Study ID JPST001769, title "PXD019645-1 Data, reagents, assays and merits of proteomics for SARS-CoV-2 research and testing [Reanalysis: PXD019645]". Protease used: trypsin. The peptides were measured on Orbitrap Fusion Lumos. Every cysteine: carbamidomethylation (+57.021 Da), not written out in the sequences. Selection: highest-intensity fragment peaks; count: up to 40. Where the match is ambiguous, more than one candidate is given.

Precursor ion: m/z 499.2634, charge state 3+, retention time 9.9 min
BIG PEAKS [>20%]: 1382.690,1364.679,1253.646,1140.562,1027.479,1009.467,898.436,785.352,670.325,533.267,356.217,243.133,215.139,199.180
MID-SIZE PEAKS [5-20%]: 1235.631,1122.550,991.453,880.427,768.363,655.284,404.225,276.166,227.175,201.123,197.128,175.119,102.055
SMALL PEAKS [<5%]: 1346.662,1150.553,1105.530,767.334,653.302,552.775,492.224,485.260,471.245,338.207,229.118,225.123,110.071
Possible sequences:
1. LELLELDHEQTR (0.99)
Elemental formula: C64H106N18O23; Calculated mass: 1494.7678 Da; Precursor error: +0.4 ppm; Bond coverage: 11 of 11; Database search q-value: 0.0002
Peak identities:
  102.06 E immonium
  110.07 H immonium
  175.12 y1
  199.18 internal LL-CO
  201.12 internal LD-CO
  215.14 a2
  225.12 b2-H2O
  227.18 internal LL
  229.12 internal LD
  243.13 b2
  276.17 y2
  338.21 b3-H2O
  356.22 b3
  404.23 y3
  471.25 internal LELD
  485.26 internal ELLE
  533.27 y4
  653.30 y5-NH3
  670.33 y5
  785.35 y6
  880.43 y7-H2O
  898.44 y7
  1009.47 y8-H2O
  1027.48 y8
  1122.55 y9-H2O
  1140.56 y9
  1235.63 y10-H2O
  1253.65 y10
  1364.68 y11-H2O
  1382.69 y11